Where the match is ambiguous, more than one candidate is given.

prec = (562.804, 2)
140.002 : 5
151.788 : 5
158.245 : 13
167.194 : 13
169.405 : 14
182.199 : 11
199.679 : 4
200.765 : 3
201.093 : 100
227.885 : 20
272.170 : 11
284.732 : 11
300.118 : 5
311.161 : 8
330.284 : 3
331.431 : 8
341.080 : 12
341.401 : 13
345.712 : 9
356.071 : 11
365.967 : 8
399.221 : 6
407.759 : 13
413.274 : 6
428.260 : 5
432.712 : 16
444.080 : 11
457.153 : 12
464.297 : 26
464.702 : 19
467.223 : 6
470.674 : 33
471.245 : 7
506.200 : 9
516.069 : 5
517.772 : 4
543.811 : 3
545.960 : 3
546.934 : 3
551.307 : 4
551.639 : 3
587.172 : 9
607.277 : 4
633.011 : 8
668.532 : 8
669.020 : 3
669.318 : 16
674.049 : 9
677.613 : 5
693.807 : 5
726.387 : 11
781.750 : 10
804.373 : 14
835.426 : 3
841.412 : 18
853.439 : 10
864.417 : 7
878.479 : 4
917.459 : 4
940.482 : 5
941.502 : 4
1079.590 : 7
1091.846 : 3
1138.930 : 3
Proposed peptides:
1. ALVDGPGSGVPR, 0.80
2. anything else, 0.20
Ions assigned:
140.002 : 5 [n/a]
151.788 : 5 [n/a]
158.245 : 13 [n/a]
167.194 : 13 [n/a]
169.405 : 14 [n/a]
182.199 : 11 [n/a]
199.679 : 4 [n/a]
200.765 : 3 [n/a]
201.093 : 100 [n/a]
227.885 : 20 [n/a]
272.170 : 11 [y2]
284.732 : 11 [n/a]
300.118 : 5 [n/a]
311.161 : 8 [n/a]
330.284 : 3 [n/a]
331.431 : 8 [n/a]
341.080 : 12 [n/a]
341.401 : 13 [n/a]
345.712 : 9 [n/a]
356.071 : 11 [n/a]
365.967 : 8 [n/a]
399.221 : 6 [b4]
407.759 : 13 [n/a]
413.274 : 6 [n/a]
428.260 : 5 [y4]
432.712 : 16 [n/a]
444.080 : 11 [n/a]
457.153 : 12 [n/a]
464.297 : 26 [n/a]
464.702 : 19 [n/a]
467.223 : 6 [n/a]
470.674 : 33 [n/a]
471.245 : 7 [n/a]
506.200 : 9 [n/a]
516.069 : 5 [n/a]
517.772 : 4 [n/a]
543.811 : 3 [n/a]
545.960 : 3 [n/a]
546.934 : 3 [n/a]
551.307 : 4 [n/a]
551.639 : 3 [n/a]
587.172 : 9 [n/a]
607.277 : 4 [n/a]
633.011 : 8 [n/a]
668.532 : 8 [n/a]
669.020 : 3 [n/a]
669.318 : 16 [n/a]
674.049 : 9 [n/a]
677.613 : 5 [n/a]
693.807 : 5 [n/a]
726.387 : 11 [y8]
781.750 : 10 [n/a]
804.373 : 14 [n/a]
835.426 : 3 [b10-H2O]
841.412 : 18 [y9]
853.439 : 10 [b10]
864.417 : 7 [n/a]
878.479 : 4 [n/a]
917.459 : 4 [n/a]
940.482 : 5 [y10]
941.502 : 4 [n/a]
1079.590 : 7 [n/a]
1091.846 : 3 [n/a]
1138.930 : 3 [n/a]

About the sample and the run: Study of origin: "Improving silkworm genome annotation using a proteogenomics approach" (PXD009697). Origin (species): Bombyx mori. Digestion was done with trypsin. Analysis was carried out on LTQ Orbitrap.